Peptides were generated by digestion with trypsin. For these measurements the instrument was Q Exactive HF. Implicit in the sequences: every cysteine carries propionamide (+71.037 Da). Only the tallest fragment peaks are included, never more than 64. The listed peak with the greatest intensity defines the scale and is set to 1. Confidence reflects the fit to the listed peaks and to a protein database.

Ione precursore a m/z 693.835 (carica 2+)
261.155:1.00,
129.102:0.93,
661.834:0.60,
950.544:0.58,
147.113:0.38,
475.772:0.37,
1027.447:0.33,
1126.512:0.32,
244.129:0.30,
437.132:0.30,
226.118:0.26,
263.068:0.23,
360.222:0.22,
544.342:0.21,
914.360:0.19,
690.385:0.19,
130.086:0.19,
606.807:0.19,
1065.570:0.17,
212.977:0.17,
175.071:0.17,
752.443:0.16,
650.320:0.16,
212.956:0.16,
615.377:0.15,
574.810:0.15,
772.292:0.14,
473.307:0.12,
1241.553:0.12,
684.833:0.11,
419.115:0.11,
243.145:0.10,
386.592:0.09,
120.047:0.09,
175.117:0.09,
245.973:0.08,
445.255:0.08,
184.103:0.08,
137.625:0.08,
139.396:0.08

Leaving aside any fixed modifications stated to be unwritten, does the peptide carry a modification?
Reportable modification: yes; oxidation on M3.

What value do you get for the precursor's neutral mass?
1385.655 Da, from (m/z − 1.00728) × 2.

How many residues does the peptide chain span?
13 residues long.

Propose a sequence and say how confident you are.
SSM(+15.99)DPTHAALVNK
Estimated probability: 0.99

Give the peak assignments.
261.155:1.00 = y2,
129.102:0.93 = y1-H2O,
661.834:0.60 = precursor-CH4SO^2,
950.544:0.58 = y9,
147.113:0.38 = y1,
475.772:0.37 = y9^2,
1027.447:0.33 = b10,
1126.512:0.32 = b11,
244.129:0.30 = y2-NH3,
437.132:0.30 = b4,
226.118:0.26 = ?,
263.068:0.23 = internal-M(+15.99)D,
360.222:0.22 = y3,
544.342:0.21 = y5,
914.360:0.19 = b9,
690.385:0.19 = ?,
130.086:0.19 = y1-NH3,
606.807:0.19 = y11^2,
1065.570:0.17 = y10,
212.977:0.17 = ?,
175.071:0.17 = b2,
752.443:0.16 = y7,
650.320:0.16 = y12^2,
212.956:0.16 = ?,
615.377:0.15 = y6,
574.810:0.15 = ?,
772.292:0.14 = b7,
473.307:0.12 = y4,
1241.553:0.12 = ?,
684.833:0.11 = precursor-H2O^2,
419.115:0.11 = b4-H2O,
243.145:0.10 = y2-H2O,
386.592:0.09 = ?,
120.047:0.09 = ?,
175.117:0.09 = ?,
245.973:0.08 = ?,
445.255:0.08 = ?,
184.103:0.08 = ?,
137.625:0.08 = ?,
139.396:0.08 = ?

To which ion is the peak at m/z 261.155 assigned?
The peak at m/z 261.155 is y2: the last 2 residues (NK), charge 1+.

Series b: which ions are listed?
b2, b4, b7, b9, b10 and b11.

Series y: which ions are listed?
y1, y2, y3, y4, y5, y6, y7, y9, y10, y11 and y12.